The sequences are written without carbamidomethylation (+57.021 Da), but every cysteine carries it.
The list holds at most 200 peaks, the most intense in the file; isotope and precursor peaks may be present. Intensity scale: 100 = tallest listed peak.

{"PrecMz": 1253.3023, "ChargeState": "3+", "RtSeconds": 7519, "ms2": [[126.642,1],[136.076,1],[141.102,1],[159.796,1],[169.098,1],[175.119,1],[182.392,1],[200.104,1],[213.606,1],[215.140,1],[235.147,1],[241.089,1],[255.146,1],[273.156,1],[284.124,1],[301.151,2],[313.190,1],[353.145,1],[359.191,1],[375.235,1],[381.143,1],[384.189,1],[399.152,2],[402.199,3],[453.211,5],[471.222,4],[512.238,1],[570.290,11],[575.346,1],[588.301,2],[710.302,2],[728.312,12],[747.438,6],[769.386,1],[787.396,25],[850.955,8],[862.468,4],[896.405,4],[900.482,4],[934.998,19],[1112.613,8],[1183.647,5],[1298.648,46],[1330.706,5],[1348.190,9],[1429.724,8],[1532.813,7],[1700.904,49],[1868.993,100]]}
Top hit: [Carbamyl]-GSITSVQAIYVPADDLTDPAPATTFAHLDATTVLSR, 35%
Annotated peaks: 175.119 y1, 375.235 y3, 747.438 y7, 862.468 y8, 1112.613 y10, 1183.647 y11, 1532.813 y14, 1700.904 y16, 850.955 y16^2, 1868.993 y18, 934.998 y18^2, 1298.648 y25^2, 1348.190 y26^2, 1429.724 y27^2, 301.151 b3, 402.199 b4, 588.301 b6, 787.396 b8, 900.482 b9, 1330.706 b13, 384.189 b4-H2O, 471.222 b5-H2O, 570.290 b6-H2O, 769.386 b8-H2O, 273.156 a3, 141.102 internal-PA-CO, 169.098 internal-PA, 200.104 internal-QA, 215.140 internal-IT, 284.124 internal-PAD, 313.190 internal-QAI, 399.152 internal-PADD, 512.238 internal-PADDL, 136.076 imm. Y

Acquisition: The biological material was derived from Homo sapiens. Sample details: clinical group: ovarian cancer metastasis; extract: ECM enrichment, urea solubilization, trypsin digest. The digestion used trypsin. The mass spectrometer was Q Exactive.